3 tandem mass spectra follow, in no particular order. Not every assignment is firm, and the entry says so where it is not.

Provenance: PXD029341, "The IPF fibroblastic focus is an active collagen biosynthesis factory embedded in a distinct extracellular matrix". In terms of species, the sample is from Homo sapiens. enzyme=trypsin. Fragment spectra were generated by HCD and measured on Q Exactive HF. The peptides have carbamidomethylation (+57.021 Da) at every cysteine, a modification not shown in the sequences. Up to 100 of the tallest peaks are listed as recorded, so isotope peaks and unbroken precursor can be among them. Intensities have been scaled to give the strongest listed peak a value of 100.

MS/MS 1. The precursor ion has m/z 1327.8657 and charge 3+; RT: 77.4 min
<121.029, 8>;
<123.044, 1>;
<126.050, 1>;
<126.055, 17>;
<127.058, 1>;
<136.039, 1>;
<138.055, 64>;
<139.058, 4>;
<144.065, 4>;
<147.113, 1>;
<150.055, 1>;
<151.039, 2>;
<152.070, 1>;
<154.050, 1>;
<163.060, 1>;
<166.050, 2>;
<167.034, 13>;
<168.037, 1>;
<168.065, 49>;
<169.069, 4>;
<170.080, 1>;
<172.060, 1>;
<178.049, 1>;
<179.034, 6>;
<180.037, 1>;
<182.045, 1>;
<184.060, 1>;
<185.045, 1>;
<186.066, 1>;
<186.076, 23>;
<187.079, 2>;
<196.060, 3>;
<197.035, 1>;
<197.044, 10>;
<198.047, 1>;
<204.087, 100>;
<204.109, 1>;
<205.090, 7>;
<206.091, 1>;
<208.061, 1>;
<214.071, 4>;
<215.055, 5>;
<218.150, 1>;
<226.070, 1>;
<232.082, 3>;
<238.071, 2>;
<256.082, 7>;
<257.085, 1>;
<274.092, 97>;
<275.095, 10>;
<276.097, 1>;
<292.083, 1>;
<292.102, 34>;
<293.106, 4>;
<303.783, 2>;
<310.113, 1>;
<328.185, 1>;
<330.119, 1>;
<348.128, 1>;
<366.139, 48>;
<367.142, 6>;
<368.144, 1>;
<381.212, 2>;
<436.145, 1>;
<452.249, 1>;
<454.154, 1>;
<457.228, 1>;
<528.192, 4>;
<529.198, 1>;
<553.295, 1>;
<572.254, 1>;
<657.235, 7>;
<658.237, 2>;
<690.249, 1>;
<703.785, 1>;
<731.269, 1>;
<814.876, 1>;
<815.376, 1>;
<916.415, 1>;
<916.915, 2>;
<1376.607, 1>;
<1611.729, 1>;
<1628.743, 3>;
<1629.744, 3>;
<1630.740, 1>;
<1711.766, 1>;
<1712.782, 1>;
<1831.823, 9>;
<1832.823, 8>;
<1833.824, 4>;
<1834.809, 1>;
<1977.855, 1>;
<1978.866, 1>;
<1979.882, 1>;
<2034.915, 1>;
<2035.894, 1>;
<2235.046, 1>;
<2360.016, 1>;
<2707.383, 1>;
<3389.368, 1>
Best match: unassigned

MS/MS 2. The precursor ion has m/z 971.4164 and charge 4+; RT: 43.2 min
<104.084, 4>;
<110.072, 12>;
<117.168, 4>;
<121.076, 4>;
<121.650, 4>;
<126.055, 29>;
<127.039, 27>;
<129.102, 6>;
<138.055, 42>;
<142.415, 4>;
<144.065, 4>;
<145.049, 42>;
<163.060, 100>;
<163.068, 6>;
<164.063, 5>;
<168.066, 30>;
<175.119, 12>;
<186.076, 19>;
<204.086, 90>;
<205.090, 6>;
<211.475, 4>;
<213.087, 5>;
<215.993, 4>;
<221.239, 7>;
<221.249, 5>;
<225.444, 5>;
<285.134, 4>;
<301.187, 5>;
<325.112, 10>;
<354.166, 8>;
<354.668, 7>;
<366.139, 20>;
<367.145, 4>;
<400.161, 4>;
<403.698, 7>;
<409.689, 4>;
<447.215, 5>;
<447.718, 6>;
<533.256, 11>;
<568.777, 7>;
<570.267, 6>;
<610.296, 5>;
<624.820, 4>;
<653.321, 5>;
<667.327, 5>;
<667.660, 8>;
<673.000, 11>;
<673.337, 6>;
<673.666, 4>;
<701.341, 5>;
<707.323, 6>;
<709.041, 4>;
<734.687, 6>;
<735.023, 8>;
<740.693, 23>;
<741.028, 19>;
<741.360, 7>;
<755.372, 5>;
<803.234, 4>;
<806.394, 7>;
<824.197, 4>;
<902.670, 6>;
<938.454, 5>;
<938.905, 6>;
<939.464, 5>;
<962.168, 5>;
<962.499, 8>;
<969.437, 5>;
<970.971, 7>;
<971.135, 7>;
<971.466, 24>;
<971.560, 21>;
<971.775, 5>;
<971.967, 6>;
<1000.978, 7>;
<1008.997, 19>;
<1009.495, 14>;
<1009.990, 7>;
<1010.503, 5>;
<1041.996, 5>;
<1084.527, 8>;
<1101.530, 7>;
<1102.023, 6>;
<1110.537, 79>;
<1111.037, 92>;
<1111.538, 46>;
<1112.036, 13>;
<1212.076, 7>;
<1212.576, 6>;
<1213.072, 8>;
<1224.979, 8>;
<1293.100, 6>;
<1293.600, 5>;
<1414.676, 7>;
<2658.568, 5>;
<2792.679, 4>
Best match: HFDVAHVSTAATSN[Glycan:HexNAc2Hex9]FSAVR with an M+1 precursor (prob. 0.90)
Calculated mass: 3880.6155 Da
Bond coverage: 9 of 18
Annotation: 175.119 y1+ +R | 285.134 b2+ +HF | 400.161 b3+ +D | 570.267 b5+ +VA | 707.323 b6+ +H | 354.166 b6++ | 806.394 b7+ +V | 403.698 b7++ | 447.215 b8++ +S | 533.256 b10++ +TA | 568.777 b11++ +A | 610.296 b12-H2O++ | 138.055 oxonium HexNAc fragment | 144.065 oxonium HexNAc fragment | 168.066 oxonium HexNAc-2H2O | 186.076 oxonium HexNAc-H2O | 204.086 oxonium HexNAc | 366.139 oxonium HexHexNAc | 673.000 Y0+++ | 740.693 Y1+++ | 1008.997 Y0++ | 1110.537 Y1++ | 1212.076 Y2++ | 1293.100 Y3++ | 110.072 immonium H | 205.090 oxonium HexNAc 13C | 354.668 b6++ 13C | 367.145 oxonium HexHexNAc 13C | 447.718 b8++ 13C | 673.337 Y0+++ 13C | 673.666 Y0+++ 13C2 | 741.028 Y1+++ 13C | 741.360 Y1+++ 13C2 | 1009.495 Y0++ 13C | 1009.990 Y0++ 13C2 | 1111.037 Y1++ 13C | 1111.538 Y1++ 13C2 | 1112.036 Y1++ 13C3 | 1212.576 Y2++ 13C | 1213.072 Y2++ 13C2 | 1293.600 Y3++ 13C

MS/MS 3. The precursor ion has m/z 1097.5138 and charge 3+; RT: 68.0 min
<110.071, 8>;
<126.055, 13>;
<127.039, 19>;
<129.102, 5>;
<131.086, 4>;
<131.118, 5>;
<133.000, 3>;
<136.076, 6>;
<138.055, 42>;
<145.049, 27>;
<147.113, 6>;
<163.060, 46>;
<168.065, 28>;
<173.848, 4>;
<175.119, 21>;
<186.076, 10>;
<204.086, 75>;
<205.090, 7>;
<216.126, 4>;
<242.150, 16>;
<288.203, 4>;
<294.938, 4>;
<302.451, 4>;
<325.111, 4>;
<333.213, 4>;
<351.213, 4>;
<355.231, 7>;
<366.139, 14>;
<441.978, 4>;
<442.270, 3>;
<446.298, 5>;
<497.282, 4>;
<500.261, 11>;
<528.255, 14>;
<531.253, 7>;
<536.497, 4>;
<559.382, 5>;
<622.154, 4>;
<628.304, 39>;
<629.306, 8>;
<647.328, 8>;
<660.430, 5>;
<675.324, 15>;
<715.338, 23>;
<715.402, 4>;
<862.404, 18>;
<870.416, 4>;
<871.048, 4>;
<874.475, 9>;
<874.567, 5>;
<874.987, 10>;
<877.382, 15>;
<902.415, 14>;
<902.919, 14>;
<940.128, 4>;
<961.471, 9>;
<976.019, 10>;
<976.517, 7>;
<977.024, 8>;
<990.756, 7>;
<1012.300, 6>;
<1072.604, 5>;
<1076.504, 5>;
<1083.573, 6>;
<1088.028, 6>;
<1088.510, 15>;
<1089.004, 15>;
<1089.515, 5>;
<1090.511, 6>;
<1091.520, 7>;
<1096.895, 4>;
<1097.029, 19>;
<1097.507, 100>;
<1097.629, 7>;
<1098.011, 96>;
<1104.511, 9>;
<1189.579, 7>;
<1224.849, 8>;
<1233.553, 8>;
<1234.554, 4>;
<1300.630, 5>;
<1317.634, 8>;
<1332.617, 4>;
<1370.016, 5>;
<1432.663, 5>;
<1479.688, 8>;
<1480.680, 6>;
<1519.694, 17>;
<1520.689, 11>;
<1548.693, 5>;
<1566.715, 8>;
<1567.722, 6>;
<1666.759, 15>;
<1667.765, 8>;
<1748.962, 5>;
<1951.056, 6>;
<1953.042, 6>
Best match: no reliable match